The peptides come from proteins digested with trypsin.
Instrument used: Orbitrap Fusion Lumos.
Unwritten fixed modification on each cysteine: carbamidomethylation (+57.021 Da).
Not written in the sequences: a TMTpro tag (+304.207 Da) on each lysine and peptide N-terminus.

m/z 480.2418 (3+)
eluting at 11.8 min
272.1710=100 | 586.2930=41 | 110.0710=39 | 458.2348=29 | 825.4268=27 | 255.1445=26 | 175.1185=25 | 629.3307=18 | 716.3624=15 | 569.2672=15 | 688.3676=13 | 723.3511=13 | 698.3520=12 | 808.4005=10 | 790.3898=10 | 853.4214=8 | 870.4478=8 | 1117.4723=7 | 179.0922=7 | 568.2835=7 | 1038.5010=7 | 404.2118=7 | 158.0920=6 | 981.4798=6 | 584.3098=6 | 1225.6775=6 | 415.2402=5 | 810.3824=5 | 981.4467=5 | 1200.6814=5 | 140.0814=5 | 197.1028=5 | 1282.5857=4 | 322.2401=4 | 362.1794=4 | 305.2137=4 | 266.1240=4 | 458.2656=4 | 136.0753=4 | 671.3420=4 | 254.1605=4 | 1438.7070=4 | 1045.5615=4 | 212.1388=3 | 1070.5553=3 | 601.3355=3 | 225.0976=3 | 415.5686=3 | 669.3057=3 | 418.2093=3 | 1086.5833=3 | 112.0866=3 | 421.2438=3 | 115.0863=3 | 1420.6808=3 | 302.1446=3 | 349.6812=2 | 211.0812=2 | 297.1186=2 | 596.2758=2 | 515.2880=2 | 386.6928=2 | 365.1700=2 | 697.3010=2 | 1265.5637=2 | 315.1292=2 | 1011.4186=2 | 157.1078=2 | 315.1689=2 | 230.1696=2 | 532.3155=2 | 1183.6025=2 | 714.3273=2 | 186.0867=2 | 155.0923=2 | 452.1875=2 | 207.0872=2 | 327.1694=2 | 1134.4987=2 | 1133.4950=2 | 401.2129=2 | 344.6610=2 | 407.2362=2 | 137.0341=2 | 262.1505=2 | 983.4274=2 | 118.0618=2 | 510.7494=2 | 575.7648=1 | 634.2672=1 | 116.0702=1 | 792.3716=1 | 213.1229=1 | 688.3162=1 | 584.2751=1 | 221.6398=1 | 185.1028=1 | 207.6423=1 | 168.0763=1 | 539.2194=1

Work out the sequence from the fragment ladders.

Precursor m/z 480.2418 at 3+ works out to 1437.704 Da neutral mass.

y series from the C-terminal end, starting value H2O + H+ (19.018):
y1 175.1185: +156.1007 = R
y2 272.1710: +97.0525 = P
y3 401.2129: +129.0419 = E
y4 458.2348: +57.0219 = G
y5 586.2930: +128.0582 = Q
y6 723.3511: +137.0581 = H
y7 810.3824: +87.0313 = S
y9 981.4467: +171.0643 = a gap that fits G + N (order open)
Going from the last y ion to the whole peptide (MH+): 457.26 = H(+15.99) with the terminal +304.21

b ions: N-terminus first, starting mass one proton (1.007):
b1 458.2656: +457.2583 = H(+15.99) with the terminal +304.21
b2 515.2880: +57.0224 = G
b3 629.3307: +114.0427 = N
b4 716.3624: +87.0317 = S
b5 853.4214: +137.0590 = H
b6 981.4798: +128.0584 = Q
b7 1038.5010: +57.0212 = G
Last b ion to whole peptide (MH+, less water): 382.20 = a gap, not read here

With a calculated mass of 1437.703 Da, H(+15.99)GNSHQGEPR is the matched peptide.

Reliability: probable
Fragment ions:
mz,ion
175.1185,y1
272.1710,y2
401.2129,y3
458.2348,y4
586.2930,y5
723.3511,y6
362.1794,y6(2+)
810.3824,y7
981.4467,y9
458.2656,b1
515.2880,b2
629.3307,b3
315.1689,b3(2+)
716.3624,b4
853.4214,b5
981.4798,b6
1038.5010,b7
584.2751,b8(2+)
157.1078,y1-H2O
158.0920,y1-NH3
254.1605,y2-H2O
255.1445,y2-NH3
568.2835,y5-H2O
569.2672,y5-NH3
792.3716,y7-H2O
698.3520,b4-H2O
349.6812,b4-H2O(2+)
418.2093,b5-H2O(2+)
510.7494,b7-H2O(2+)
575.7648,b8-NH3(2+)
601.3355,a3
688.3676,a4
825.4268,a5
1438.7070,parent
186.0867,int(QG)
197.1028,int(SH-CO)
207.0872,int(SH-H2O)
225.0976,int(SH)
266.1240,int(HQ)
297.1186,int(QGE-H2O)
315.1292,int(QGE)
452.1875,int(HQGE)
110.0710,immonium H
112.0866,immonium R-NH3
305.2137,tag ion